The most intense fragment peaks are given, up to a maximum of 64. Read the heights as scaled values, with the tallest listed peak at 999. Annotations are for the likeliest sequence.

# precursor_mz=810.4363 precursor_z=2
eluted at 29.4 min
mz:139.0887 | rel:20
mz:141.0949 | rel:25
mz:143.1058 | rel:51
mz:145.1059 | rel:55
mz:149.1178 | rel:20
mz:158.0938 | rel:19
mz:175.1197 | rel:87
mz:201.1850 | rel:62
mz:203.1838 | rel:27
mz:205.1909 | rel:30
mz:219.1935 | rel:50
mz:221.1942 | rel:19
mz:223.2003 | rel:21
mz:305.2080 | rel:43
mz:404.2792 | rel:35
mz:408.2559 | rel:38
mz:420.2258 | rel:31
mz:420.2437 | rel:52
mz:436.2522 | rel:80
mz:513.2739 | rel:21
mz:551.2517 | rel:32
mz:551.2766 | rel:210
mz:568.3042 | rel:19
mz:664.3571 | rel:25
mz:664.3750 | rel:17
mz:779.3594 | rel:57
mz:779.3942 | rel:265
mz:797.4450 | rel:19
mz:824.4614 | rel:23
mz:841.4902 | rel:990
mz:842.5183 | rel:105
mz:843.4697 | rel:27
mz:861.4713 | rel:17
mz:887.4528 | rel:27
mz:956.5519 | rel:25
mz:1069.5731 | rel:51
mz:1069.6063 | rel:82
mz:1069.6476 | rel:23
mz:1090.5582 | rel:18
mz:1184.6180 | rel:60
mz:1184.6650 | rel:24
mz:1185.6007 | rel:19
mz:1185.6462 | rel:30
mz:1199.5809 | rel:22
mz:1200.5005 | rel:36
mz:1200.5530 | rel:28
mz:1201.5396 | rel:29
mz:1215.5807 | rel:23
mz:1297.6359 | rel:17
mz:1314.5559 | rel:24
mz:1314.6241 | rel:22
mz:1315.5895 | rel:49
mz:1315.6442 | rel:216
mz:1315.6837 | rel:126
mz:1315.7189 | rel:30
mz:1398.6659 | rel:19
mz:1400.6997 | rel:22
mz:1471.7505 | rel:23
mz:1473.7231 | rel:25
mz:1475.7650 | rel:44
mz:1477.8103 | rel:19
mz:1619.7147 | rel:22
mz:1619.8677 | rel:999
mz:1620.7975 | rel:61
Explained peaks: 175.1197 -> y1, 841.4902 -> y7, 1069.6063 -> y9, 1184.6180 -> y10, 436.2522 -> b1, 551.2766 -> b2, 664.3571 -> b3, 779.3942 -> b4, 1090.5582 -> b7, 158.0938 -> y1-NH3, 513.2739 -> y4-NH3, 824.4614 -> y7-NH3, 408.2559 -> a1, 1619.8677 -> prec, 568.3042 -> int. PTIQQ
Interpretation: [iTRAQ8plex]-MDIDPTIQQVR (prob. 99%)
Error: -4.6 ppm | Matched intensity: 61% | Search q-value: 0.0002 | Precursor neutral mass: 1618.858 Da | Residues whose order the peaks leave open: P5-I7, Q8-V10

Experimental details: Source species: Felis catus. Recorded for this sample: time: 7 days post-infection. enzyme=trypsin. What were the spectra measured on? TripleTOF 5600.